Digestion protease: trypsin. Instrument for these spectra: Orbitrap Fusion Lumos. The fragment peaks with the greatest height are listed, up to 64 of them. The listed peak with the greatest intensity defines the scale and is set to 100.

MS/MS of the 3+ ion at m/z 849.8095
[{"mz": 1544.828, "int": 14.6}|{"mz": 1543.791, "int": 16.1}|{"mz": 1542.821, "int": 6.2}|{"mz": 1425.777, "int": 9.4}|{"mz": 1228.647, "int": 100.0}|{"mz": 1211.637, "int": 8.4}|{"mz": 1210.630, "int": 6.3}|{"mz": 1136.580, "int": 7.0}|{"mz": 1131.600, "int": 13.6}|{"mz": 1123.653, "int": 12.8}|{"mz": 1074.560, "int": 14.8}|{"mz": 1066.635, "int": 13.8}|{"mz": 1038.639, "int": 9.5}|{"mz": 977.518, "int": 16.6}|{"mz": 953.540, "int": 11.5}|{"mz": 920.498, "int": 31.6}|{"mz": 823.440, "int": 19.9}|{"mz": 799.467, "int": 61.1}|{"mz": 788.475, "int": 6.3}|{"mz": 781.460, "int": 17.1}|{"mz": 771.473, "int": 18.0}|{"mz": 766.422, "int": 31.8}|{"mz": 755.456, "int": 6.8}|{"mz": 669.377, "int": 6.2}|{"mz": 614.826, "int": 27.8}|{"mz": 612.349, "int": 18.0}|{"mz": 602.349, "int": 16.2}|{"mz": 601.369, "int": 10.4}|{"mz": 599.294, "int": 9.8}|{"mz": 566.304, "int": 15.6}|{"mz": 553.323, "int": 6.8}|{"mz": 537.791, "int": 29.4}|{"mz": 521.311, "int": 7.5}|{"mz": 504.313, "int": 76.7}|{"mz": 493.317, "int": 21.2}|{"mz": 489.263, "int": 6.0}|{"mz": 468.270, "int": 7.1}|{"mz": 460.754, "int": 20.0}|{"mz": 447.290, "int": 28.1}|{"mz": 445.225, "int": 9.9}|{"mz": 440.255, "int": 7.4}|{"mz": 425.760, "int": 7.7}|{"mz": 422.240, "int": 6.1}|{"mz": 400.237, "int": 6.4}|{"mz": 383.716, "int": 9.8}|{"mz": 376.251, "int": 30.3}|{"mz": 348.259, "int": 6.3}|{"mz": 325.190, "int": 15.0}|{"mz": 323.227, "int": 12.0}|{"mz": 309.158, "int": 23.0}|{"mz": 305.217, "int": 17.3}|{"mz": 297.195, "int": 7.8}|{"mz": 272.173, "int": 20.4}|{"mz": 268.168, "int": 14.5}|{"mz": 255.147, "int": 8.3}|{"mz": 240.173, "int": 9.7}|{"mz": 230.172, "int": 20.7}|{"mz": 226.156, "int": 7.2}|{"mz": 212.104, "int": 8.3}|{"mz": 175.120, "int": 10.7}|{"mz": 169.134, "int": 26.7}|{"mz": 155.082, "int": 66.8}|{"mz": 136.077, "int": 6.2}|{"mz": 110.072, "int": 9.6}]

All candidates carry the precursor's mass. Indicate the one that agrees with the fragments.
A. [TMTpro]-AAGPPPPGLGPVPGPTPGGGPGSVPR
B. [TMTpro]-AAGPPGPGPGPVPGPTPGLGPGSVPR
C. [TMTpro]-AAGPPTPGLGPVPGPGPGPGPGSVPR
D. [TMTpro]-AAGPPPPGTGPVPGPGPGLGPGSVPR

The answer is C. b and y ions matched: 8 for A, 8 for B, 25 for C and 8 for D.

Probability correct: 99%
What each peak is: 155.082 = int. GP, 175.120 = y1, 212.104 = int. GPG, 255.147 = y2-NH3, 268.168 = int. PGL, 272.173 = y2, 305.217 = intact tag, 309.158 = int. PGPG, 325.190 = int. PGLG, 348.259 = a1, 376.251 = b1, 383.716 = y8²⁺, 422.240 = int. PGLGP, 447.290 = b2, 460.754 = y10²⁺, 489.263 = y11²⁺, 504.313 = b3, 521.311 = int. PGLGPV, 537.791 = y12²⁺, 566.304 = y13²⁺, 601.369 = b4, 612.349 = y6, 614.826 = y14²⁺, 669.377 = y7, 766.422 = y8, 771.473 = a6, 781.460 = b6-H2O, 799.467 = b6, 823.440 = y9, 920.498 = y10, 953.540 = b8, 977.518 = y11, 1038.639 = a9, 1066.635 = b9, 1074.560 = y12, 1123.653 = b10, 1131.600 = y13, 1210.630 = y14-H2O, 1211.637 = y14-NH3, 1228.647 = y14